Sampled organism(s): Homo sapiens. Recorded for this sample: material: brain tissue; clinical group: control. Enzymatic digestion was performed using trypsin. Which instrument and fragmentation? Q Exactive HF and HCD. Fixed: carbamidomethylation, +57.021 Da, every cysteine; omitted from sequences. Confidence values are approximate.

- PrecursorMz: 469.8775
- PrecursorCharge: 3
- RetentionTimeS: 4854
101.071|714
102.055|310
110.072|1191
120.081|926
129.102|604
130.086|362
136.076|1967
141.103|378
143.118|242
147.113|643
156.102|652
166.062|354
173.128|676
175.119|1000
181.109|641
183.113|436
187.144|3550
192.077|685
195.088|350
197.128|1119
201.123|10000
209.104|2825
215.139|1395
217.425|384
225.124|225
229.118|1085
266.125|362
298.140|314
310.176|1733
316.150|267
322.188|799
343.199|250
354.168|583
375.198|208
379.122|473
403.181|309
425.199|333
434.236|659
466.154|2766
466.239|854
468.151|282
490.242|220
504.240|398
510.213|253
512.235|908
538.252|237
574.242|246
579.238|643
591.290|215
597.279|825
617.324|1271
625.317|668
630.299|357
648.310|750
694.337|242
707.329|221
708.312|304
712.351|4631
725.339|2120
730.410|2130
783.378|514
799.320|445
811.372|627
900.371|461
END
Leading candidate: TVSESSQM(+15.99)TEHR
Certainty: 0.45
Could also be: none of these 0.55
Fragment matches: b2 = 201.123; imm H = 110.072; y1 = 175.119; imm Q = 101.071; a2 = 173.128; b2-H2O = 183.113; b5 = 504.240; VSE-H2O internal = 298.140; imm E = 102.055; VSES internal = 403.181; VSE internal = 316.150